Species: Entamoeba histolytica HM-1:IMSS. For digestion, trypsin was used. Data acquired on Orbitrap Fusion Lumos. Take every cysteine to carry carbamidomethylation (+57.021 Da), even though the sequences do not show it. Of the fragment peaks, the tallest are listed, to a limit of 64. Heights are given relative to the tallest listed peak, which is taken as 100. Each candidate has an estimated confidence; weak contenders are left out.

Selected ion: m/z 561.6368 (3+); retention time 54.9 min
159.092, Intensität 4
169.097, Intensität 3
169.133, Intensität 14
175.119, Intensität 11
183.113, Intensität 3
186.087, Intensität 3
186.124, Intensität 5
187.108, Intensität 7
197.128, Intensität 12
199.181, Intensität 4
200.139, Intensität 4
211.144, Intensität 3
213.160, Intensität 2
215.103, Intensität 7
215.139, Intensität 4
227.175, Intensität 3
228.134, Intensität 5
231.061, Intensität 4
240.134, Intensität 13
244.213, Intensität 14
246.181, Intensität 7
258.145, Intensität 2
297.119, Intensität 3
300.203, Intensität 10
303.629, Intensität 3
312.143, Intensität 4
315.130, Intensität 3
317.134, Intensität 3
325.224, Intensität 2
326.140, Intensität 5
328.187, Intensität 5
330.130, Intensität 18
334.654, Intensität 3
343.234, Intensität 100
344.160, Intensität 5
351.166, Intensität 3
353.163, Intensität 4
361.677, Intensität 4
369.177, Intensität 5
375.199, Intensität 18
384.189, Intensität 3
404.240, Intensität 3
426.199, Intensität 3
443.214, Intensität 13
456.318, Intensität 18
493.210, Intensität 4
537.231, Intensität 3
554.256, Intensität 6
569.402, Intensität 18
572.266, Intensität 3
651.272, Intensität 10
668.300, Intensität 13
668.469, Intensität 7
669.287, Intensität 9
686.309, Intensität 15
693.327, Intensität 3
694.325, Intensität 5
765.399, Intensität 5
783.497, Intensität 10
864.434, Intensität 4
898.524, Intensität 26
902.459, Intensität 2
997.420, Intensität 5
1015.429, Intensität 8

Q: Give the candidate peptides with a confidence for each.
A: EKEGQNVDDVLIPVK - high, 99%

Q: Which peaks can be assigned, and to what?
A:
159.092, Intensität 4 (unassigned)
169.097, Intensität 3 (unassigned)
169.133, Intensität 14 (int. PV-CO)
175.119, Intensität 11 (unassigned)
183.113, Intensität 3 (unassigned)
186.087, Intensität 3 (int. GQ)
186.124, Intensität 5 (unassigned)
187.108, Intensität 7 (int. VD-CO)
197.128, Intensität 12 (int. PV)
199.181, Intensität 4 (int. LI-CO)
200.139, Intensität 4 (unassigned)
211.144, Intensität 3 (int. IP)
213.160, Intensität 2 (int. VL)
215.103, Intensität 7 (int. VD)
215.139, Intensität 4 (unassigned)
227.175, Intensität 3 (int. LI)
228.134, Intensität 5 (unassigned)
231.061, Intensität 4 (int. DD)
240.134, Intensität 13 (b2-H2O)
244.213, Intensität 14 (unassigned)
246.181, Intensität 7 (y2)
258.145, Intensität 2 (b2)
297.119, Intensität 3 (int. EGQ-H2O)
300.203, Intensität 10 (unassigned)
303.629, Intensität 3 (unassigned)
312.143, Intensität 4 (unassigned)
315.130, Intensität 3 (int. EGQ)
317.134, Intensität 3 (unassigned)
325.224, Intensität 2 (y3-H2O)
326.140, Intensität 5 (unassigned)
328.187, Intensität 5 (int. DVL)
330.130, Intensität 18 (int. VDD)
334.654, Intensität 3 (b6-H2O++)
343.234, Intensität 100 (y3)
344.160, Intensität 5 (unassigned)
351.166, Intensität 3 (unassigned)
353.163, Intensität 4 (unassigned)
361.677, Intensität 4 (unassigned)
369.177, Intensität 5 (b3-H2O)
375.199, Intensität 18 (unassigned)
384.189, Intensität 3 (b7-H2O++)
404.240, Intensität 3 (unassigned)
426.199, Intensität 3 (b4-H2O)
443.214, Intensität 13 (int. DDVL)
456.318, Intensität 18 (y4)
493.210, Intensität 4 (unassigned)
537.231, Intensität 3 (unassigned)
554.256, Intensität 6 (b5-H2O)
569.402, Intensität 18 (y5)
572.266, Intensität 3 (b5)
651.272, Intensität 10 (unassigned)
668.300, Intensität 13 (b6-H2O)
668.469, Intensität 7 (y6)
669.287, Intensität 9 (b6-NH3)
686.309, Intensität 15 (b6)
693.327, Intensität 3 (unassigned)
694.325, Intensität 5 (unassigned)
765.399, Intensität 5 (unassigned)
783.497, Intensität 10 (y7)
864.434, Intensität 4 (unassigned)
898.524, Intensität 26 (y8)
902.459, Intensität 2 (unassigned)
997.420, Intensität 5 (b9-H2O)
1015.429, Intensität 8 (b9)

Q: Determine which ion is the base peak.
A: m/z 343.234 is identified as y3, representing the last 3 residues (PVK), charge 1+.

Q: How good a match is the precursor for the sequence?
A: theoretical_mz=561.6368; error=-0.1 ppm.

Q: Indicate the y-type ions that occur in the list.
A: y2, y3, y4, y5, y6, y7 and y8.